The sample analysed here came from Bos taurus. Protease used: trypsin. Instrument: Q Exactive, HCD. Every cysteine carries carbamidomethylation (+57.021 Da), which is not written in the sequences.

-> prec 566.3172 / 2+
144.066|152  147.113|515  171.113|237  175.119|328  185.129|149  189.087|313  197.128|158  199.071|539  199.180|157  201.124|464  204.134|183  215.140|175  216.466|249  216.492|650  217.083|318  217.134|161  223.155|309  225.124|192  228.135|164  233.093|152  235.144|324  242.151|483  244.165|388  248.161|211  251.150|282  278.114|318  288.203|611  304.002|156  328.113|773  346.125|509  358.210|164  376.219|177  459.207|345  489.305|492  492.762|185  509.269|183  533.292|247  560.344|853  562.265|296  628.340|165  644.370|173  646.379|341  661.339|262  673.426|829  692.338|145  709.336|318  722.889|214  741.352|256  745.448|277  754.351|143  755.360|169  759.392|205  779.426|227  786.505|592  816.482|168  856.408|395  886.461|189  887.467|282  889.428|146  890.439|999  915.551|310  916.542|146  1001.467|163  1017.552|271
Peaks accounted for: 147.11 is y1, 189.09 is a2, 199.07 is b2-H2O, 217.08 is b2, 248.16 is y2, 328.11 is b3-H2O, 346.13 is b3, 358.21 is y3-H2O, 376.22 is y3, 459.21 is b4, 489.31 is y4, 560.34 is y5, 673.43 is y6, 786.51 is y7, 915.55 is y8
Match: ESELLALQTK
Confidence: medium, 75%
Next best: DTELLALQTK - very low, 10%
More than one sequence is compatible with the scan.